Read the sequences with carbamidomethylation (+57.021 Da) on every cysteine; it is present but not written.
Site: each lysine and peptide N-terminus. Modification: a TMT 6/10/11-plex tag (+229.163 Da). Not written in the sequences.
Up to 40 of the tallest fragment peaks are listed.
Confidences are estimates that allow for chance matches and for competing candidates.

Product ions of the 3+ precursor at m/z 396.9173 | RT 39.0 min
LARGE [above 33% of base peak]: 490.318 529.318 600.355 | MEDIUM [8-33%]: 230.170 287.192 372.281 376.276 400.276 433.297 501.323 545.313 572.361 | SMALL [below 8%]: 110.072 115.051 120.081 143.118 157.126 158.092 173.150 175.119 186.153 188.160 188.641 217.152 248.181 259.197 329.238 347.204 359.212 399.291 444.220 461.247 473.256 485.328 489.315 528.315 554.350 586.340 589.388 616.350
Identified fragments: 376.28 y1; 188.64 y1^2; 433.30 y2; 217.15 y2^2; 490.32 y3; 589.39 y4; 287.19 b1; 400.28 b2; 529.32 b3; 600.36 b4; 572.36 y4-NH3; 259.20 a1; 372.28 a2; 501.32 a3; 115.05 internal-GG; 230.17 whole tag
Candidate: GIEAVGGK (99%)
Modifications: only the fixed ones
Intensity explained: 84%
Bond coverage: 7 of 7
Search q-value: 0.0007
Source protein: Cytochrome b-c1 complex subunit 2, mitochondrial (UQCRC2, P22695)
Measured neutral mass: 1187.730 Da

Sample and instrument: organism=Homo sapiens. Sample details: run type: fraction series; material: cells; fraction: 4. Cleaved with trypsin. The fragmentation method was HCD, and the measurements were made on Q Exactive HF.